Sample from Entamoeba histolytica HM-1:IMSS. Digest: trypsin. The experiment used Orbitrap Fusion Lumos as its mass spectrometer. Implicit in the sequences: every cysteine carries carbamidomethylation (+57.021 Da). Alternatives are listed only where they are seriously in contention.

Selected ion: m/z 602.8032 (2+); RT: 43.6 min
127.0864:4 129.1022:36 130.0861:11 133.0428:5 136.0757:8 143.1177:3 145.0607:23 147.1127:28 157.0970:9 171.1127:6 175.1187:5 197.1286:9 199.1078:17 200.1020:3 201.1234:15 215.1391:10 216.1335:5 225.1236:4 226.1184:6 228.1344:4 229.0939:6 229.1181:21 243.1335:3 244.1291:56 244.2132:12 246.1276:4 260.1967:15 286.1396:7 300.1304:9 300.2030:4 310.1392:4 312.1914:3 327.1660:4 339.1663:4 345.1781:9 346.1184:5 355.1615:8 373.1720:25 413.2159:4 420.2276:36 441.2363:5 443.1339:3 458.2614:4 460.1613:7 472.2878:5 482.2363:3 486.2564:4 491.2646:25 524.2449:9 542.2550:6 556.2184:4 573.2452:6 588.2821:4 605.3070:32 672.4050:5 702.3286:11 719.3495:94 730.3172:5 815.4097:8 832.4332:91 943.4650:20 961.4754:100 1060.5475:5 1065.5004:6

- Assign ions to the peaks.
  m/z 147.1127: y1
m/z 260.1967: y2
m/z 420.2276: y3
m/z 491.2646: y4
m/z 605.3070: y5
m/z 719.3495: y6
m/z 832.4332: y7
m/z 961.4754: y8
m/z 1060.5475: y9
m/z 145.0607: b2
m/z 244.1291: b3
m/z 373.1720: b4
m/z 486.2564: b5
m/z 129.1022: y1-H2O
m/z 130.0861: y1-NH3
m/z 588.2821: y5-NH3
m/z 702.3286: y6-NH3
m/z 815.4097: y7-NH3
m/z 943.4650: y8-H2O
m/z 226.1184: b3-H2O
m/z 355.1615: b4-H2O
m/z 216.1335: a3
m/z 345.1781: a4
m/z 458.2614: a5
m/z 157.0970: int. GV
m/z 201.1234: int. VE-CO
m/z 215.1391: int. EL-CO
m/z 225.1236: int. EL-H2O
m/z 228.1344: int. LN
m/z 229.0939: int. NN
m/z 229.1181: int. VE
m/z 243.1335: int. EL
m/z 286.1396: int. GVE
m/z 300.1304: int. NNA
m/z 346.1184: int. NAC
m/z 413.2159: int. LNNA
m/z 460.1613: int. NNAC
m/z 133.0428: imm. C(cam)

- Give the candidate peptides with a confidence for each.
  {"SGVELNNACLK": "99%"}